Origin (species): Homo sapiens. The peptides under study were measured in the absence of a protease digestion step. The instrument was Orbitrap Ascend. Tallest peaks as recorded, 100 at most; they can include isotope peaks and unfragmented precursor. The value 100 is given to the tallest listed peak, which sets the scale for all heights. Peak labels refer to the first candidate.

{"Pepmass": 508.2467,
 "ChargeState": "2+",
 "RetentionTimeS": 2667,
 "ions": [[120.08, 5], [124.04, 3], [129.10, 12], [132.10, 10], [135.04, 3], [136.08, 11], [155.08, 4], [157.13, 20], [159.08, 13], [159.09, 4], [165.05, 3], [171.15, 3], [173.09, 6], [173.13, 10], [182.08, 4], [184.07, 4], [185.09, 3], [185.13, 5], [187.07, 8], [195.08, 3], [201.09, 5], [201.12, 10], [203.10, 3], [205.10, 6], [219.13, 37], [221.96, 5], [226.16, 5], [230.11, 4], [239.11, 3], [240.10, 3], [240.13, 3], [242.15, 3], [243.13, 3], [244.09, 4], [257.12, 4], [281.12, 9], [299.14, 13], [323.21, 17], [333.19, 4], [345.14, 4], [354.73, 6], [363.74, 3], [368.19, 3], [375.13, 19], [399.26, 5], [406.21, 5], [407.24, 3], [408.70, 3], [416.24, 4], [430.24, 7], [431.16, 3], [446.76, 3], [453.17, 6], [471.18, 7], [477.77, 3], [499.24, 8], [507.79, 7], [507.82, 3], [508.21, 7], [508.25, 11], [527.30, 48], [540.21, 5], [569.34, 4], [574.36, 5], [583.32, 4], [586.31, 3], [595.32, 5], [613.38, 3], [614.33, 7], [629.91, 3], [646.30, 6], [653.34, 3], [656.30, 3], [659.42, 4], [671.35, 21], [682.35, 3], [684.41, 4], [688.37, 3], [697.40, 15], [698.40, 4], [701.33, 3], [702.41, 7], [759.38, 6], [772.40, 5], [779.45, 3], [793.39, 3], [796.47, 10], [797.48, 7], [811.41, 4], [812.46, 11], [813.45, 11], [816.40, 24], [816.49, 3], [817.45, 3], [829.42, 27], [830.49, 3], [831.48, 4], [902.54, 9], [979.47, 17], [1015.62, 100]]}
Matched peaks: a_2 = 159.08, W immonium = 159.09, b_2 = 187.07, y_1 = 205.10, b_3 = 244.09, internal-PPK = 323.21, y_2 = 333.19, b_4 = 345.14, y_8-18^2 = 406.21, y_3 = 430.24, b_6-18 = 471.18, precursor-18^2 = 499.24, y_4 = 527.30, y_5 = 614.33, y_6-18 = 653.34, y_6 = 671.35, y_7 = 772.40, b_9-18 = 793.39, y_8 = 829.42
Proposed peptide: GEGTGSPPKW
Certainty: 99%
Could also be: none close
Modified residues: none
Elemental formula: C45H66N12O15
Matched intensity: 25%
Bond coverage: 8 of 9
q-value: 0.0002
Taxon: Homo sapiens
Neutral mass: 1014.479 Da
Likely co-fragmented peptide: ALQQKQVSL, charge 2, m/z 507.80; its peaks: y_1 = 132.10, b_2 = 185.13, y_2 = 219.13, b_5 = 569.34, y_5 = 574.36, b_6 = 697.40, y_6 = 702.41, b_7 = 796.47